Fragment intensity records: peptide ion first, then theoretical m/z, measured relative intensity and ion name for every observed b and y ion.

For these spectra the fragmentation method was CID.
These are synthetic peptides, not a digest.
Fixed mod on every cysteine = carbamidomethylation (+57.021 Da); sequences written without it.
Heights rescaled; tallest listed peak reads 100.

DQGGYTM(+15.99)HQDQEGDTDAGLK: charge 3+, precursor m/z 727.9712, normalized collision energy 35
ion 244.093: 5 "b2"
ion 301.114: 1 "b3"
ion 388.255: 4 "y4"
ion 503.282: 1 "y5"
ion 517.243: 1 "y10²⁺"
ion 521.199: 1 "b5"
ion 575.217: 2 "b10²⁺"
ion 604.330: 4 "y6"
ion 622.247: 2 "b6"
ion 639.246: 4 "b11²⁺"
ion 703.768: 8 "b12²⁺"
ion 707.316: 6 "y13²⁺"
ion 719.357: 4 "y7"
ion 776.378: 13 "y8"
ion 780.833: 4 "y14²⁺"
ion 831.357: 16 "y15²⁺"
ion 897.829: 2 "b16²⁺"
ion 905.421: 7 "y9"
ion 906.341: 4 "b8"
ion 912.889: 9 "y16²⁺"
ion 933.348: 1 "b17²⁺"
ion 941.400: 14 "y17²⁺"
ion 961.858: 4 "b18²⁺"
ion 969.910: 100 "y18²⁺"
ion 1018.400: 1 "b19²⁺"
ion 1033.480: 2 "y10"
ion 1034.400: 2 "b9"
ion 1149.427: 2 "b10"

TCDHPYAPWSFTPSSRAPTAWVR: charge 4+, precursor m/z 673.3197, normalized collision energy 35
ion 409.891: 11 "y11³⁺"
ion 423.166: 2 "b7²⁺"
ion 443.574: 5 "y12³⁺"
ion 471.692: 6 "b8²⁺"
ion 514.171: 2 "b4"
ion 522.291: 2 "y9²⁺"
ion 531.304: 1 "y4"
ion 564.732: 13 "b9²⁺"
ion 565.807: 6 "y10²⁺"
ion 583.634: 2 "y15³⁺"
ion 608.248: 13 "b10²⁺"
ion 611.224: 3 "b5"
ion 614.333: 100 "y11²⁺"
ion 615.985: 31 "y16³⁺"
ion 630.946: 2 "b16³⁺"
ion 632.352: 2 "y5"
ion 639.664: 7 "y17³⁺"
ion 654.625: 6 "b17³⁺"
ion 664.857: 41 "y12²⁺"
ion 681.782: 3 "b11²⁺"
ion 720.658: 3 "b19³⁺"
ion 726.369: 2 "y19³⁺"
ion 729.404: 5 "y6"
ion 732.306: 42 "b12²⁺"
ion 738.391: 21 "y13²⁺"
ion 744.337: 1 "b20³⁺"
ion 774.288: 5 "b6"
ion 781.907: 21 "y14²⁺"
ion 810.398: 2 "y21³⁺"
ion 839.387: 1 "b22³⁺"
ion 845.325: 14 "b7"
ion 863.741: 1 "y22³⁺"
ion 874.947: 5 "y15²⁺"
ion 923.473: 3 "y16²⁺"
ion 981.434: 1 "b17²⁺"
ion 1128.457: 3 "b9"
ion 1215.489: 1 "b10"

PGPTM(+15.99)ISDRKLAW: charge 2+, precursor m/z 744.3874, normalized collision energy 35
ion 389.218: 5 "y3"
ion 500.217: 2 "b5"
ion 517.313: 5 "y4"
ion 550.282: 21 "b10²⁺"
ion 568.300: 2 "y9²⁺"
ion 606.824: 67 "b11²⁺"
ion 613.301: 12 "b6"
ion 618.824: 10 "y10²⁺"
ion 642.342: 100 "b12²⁺"
ion 667.350: 29 "y11²⁺"
ion 673.414: 55 "y5"
ion 695.861: 14 "y12²⁺"
ion 700.333: 5 "b7"
ion 788.441: 5 "y6"
ion 815.360: 31 "b8"
ion 875.473: 24 "y7"
ion 971.461: 5 "b9"
ion 988.557: 17 "y8"
ion 1099.556: 7 "b10"
ion 1135.593: 5 "y9"
ion 1212.641: 2 "b11"

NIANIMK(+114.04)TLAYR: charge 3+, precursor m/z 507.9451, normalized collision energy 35
ion 228.134: 7 "b2"
ion 299.171: 1 "b3"
ion 338.182: 3 "y2"
ion 409.219: 14 "y3"
ion 433.248: 5 "y6²⁺"
ion 450.242: 2 "b7²⁺"
ion 498.768: 4 "y7²⁺"
ion 522.303: 3 "y4"
ion 526.298: 3 "b5"
ion 555.310: 2 "y8²⁺"
ion 557.308: 2 "b9²⁺"
ion 612.332: 5 "y9²⁺"
ion 623.351: 4 "y5"
ion 647.850: 100 "y10²⁺"
ion 657.339: 2 "b6"
ion 704.392: 2 "y11²⁺"

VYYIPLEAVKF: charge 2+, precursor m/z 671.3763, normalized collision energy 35
ion 263.139: 20 "b2"
ion 294.181: 45 "y2"
ion 393.250: 12 "y3"
ion 402.237: 3 "y7²⁺"
ion 426.202: 54 "b3"
ion 464.287: 3 "y4"
ion 539.286: 33 "b4"
ion 540.310: 12 "y9²⁺"
ion 588.837: 6 "b10²⁺"
ion 593.329: 8 "y5"
ion 621.842: 4 "y10²⁺"
ion 636.339: 2 "b5"
ion 706.413: 2 "y6"
ion 749.423: 4 "b6"
ion 803.466: 100 "y7"
ion 878.466: 4 "b7"
ion 916.550: 23 "y8"
ion 949.503: 6 "b8"
ion 1048.571: 75 "b9"
ion 1079.614: 53 "y9"
ion 1176.666: 6 "b10"

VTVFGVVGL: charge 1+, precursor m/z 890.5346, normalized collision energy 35
ion 387.260: 13 "y4"
ion 444.282: 5 "y5"
ion 504.282: 10 "b5"
ion 591.350: 24 "y6"
ion 603.350: 71 "b6"
ion 690.419: 8 "y7"
ion 702.419: 100 "b7"
ion 759.440: 53 "b8"
ion 791.466: 2 "y8"

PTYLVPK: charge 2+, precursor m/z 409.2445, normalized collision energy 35
ion 147.113: 4 "y1"
ion 199.108: 25 "b2"
ion 244.166: 53 "y2"
ion 343.234: 9 "y3"
ion 362.171: 7 "b3"
ion 456.318: 31 "y4"
ion 475.255: 30 "b4"
ion 574.324: 35 "b5"
ion 619.381: 100 "y5"
ion 671.376: 9 "b6"
ion 720.429: 52 "y6"

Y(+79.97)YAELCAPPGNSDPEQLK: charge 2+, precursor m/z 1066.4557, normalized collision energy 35
ion 407.100: 3 "b2"
ion 478.137: 4 "b3"
ion 517.298: 1 "y4"
ion 607.180: 5 "b4"
ion 614.351: 23 "y5"
ion 720.264: 6 "b5"
ion 729.378: 2 "y6"
ion 763.369: 2 "y14²⁺"
ion 816.410: 4 "y7"
ion 863.409: 7 "y16²⁺"
ion 880.295: 14 "b6"
ion 930.453: 3 "y8"
ion 944.941: 1 "y17²⁺"
ion 951.332: 57 "b7"
ion 987.474: 5 "y9"
ion 1048.385: 37 "b8"
ion 1084.527: 7 "y10"
ion 1181.580: 100 "y11"
ion 1202.459: 2 "b10"
ion 1252.617: 19 "y12"
ion 1316.502: 4 "b11"
ion 1403.534: 2 "b12"
ion 1412.647: 13 "y13"
ion 1518.561: 14 "b13"
ion 1525.732: 7 "y14"
ion 1654.774: 2 "y15"
ion 1725.811: 2 "y16"
ion 1744.656: 1 "b15"
ion 1872.715: 2 "b16"
ion 1985.799: 2 "b17"

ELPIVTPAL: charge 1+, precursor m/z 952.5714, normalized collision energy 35
ion 300.192: 13 "y3"
ion 401.239: 25 "y4"
ion 453.271: 3 "b4"
ion 500.308: 11 "y5"
ion 552.339: 17 "b5"
ion 653.387: 100 "b6"
ion 710.445: 46 "y7"
ion 821.477: 15 "b8"

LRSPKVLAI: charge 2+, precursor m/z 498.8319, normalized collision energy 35
ion 203.139: 7 "y2"
ion 270.192: 8 "b2"
ion 291.690: 2 "b5²⁺"
ion 316.223: 4 "y3"
ion 341.224: 5 "b6²⁺"
ion 357.224: 7 "b3"
ion 397.766: 40 "b7²⁺"
ion 415.292: 2 "y4"
ion 433.285: 79 "b8²⁺"
ion 442.290: 100 "y8²⁺"
ion 454.277: 3 "b4"
ion 582.372: 16 "b5"
ion 640.439: 5 "y6"
ion 681.441: 24 "b6"
ion 727.471: 3 "y7"
ion 794.525: 15 "b7"
ion 865.562: 6 "b8"
ion 883.572: 3 "y8"

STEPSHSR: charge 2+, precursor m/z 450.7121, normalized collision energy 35
ion 175.119: 3 "y1"
ion 189.087: 8 "b2"
ion 262.151: 7 "y2"
ion 292.151: 16 "y5²⁺"
ion 318.130: 6 "b3"
ion 320.140: 1 "b6²⁺"
ion 356.672: 10 "y6²⁺"
ion 363.656: 1 "b7²⁺"
ion 399.210: 6 "y3"
ion 407.196: 9 "y7²⁺"
ion 415.182: 4 "b4"
ion 486.242: 5 "y4"
ion 583.295: 100 "y5"
ion 639.273: 5 "b6"
ion 712.337: 18 "y6"
ion 726.305: 2 "b7"

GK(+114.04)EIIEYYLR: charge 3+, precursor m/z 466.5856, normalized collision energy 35
ion 175.119: 13 "y1"
ion 215.108: 2 "b3²⁺"
ion 226.137: 4 "y3²⁺"
ion 271.650: 5 "b4²⁺"
ion 288.203: 32 "y2"
ion 300.167: 6 "b2"
ion 307.668: 57 "y4²⁺"
ion 328.192: 45 "b5²⁺"
ion 372.190: 37 "y5²⁺"
ion 392.714: 60 "b6²⁺"
ion 428.732: 20 "y6²⁺"
ion 429.209: 14 "b3"
ion 451.266: 85 "y3"
ion 474.245: 7 "b7²⁺"
ion 485.274: 6 "y7²⁺"
ion 542.293: 60 "b4"
ion 549.795: 6 "y8²⁺"
ion 555.777: 14 "b8²⁺"
ion 612.319: 9 "b9²⁺"
ion 614.330: 100 "y4"
ion 655.377: 54 "b5"
ion 670.864: 11 "y9²⁺"
ion 743.372: 61 "y5"
ion 784.420: 25 "b6"
ion 856.456: 3 "y6"
ion 947.483: 1 "b7"